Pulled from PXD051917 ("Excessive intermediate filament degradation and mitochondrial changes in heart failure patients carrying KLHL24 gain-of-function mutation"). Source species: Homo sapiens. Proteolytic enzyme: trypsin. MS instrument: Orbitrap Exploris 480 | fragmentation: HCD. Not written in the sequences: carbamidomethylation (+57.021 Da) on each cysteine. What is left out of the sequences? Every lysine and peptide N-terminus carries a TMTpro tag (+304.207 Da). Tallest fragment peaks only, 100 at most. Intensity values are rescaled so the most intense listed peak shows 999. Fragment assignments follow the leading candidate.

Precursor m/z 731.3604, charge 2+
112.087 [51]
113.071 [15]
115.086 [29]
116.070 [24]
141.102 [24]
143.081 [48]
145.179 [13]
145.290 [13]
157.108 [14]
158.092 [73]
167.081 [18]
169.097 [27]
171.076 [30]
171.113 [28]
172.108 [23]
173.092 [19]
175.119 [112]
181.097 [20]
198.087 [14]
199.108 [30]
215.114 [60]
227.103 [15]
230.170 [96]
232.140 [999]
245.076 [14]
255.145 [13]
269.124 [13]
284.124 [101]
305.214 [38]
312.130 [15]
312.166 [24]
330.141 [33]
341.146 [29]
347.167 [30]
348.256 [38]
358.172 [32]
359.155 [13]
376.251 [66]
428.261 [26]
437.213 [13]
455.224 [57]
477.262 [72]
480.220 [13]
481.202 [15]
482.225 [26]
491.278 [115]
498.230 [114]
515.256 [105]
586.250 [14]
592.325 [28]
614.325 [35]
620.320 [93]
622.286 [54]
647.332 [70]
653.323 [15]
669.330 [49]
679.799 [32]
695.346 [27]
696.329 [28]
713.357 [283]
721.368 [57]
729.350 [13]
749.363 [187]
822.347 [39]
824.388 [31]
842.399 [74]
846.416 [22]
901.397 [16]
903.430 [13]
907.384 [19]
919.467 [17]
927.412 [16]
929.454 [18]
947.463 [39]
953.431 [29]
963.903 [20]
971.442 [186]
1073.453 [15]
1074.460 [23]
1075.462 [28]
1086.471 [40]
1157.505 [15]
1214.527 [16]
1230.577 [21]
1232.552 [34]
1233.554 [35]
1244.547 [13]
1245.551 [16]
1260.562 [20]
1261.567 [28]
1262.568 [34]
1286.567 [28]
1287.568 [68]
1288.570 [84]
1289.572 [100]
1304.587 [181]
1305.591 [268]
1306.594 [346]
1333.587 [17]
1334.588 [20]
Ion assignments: y(1) +R = 175.12; y(2) +G = 232.14; y(3) +D = 347.17; y(5) +PA = 515.26; y(7) +PT = 713.36; y(8) +E = 842.40; y(9) +E = 971.44; y(10) +D = 1086.47; b(1) +A = 376.25; b(2) +D = 491.28; b(3) +E = 620.32; b(4) +E = 749.36; b(5) +P = 846.42; b(6) +T = 947.46; b(9) +PAD = 1230.58; y(1)-H2O = 157.11; y(1)-NH3 = 158.09; y(2)-NH3 = 215.11; y(3)-NH3 = 330.14; y(5)-NH3 = 498.23; y(7)-H2O = 695.35; y(7)-NH3 = 696.33; y(8)-H2O = 824.39; y(9)-H2O = 953.43; b(6)-H2O = 929.45; a(1) = 348.26; a(3) = 592.33; a(4) = 721.37; a(6) = 919.47; internal-PA-CO = 141.10; internal-PA = 169.10; internal-PT-CO = 171.11; internal-PT-H2O = 181.10; internal-PT = 199.11; internal-EP = 227.10; internal-DE = 245.08; internal-PAD = 284.12; internal-PADG = 341.15; internal-PTPAD = 482.23; Imm-R-NH3 = 112.09; tag ion = 305.21
First choice: ADEEPTPADGR
Confidence in the match: 99%
Could also be: none
PTMs: only the fixed ones; Molecular formula: C54[13C]7H97N15[15N]2O24; Theoretical neutral mass: 1460.7068 Da; Matched intensity: 58%; Cleavages seen: 9 of 10; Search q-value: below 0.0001; Protein match: Uncharacterized protein KIAA1143 (KIAA1143, Q96AT1); Residues: 84-94; Species: Homo sapiens; Observed mass: 1460.706 Da; Order not fixed by the main ion series: P7-A8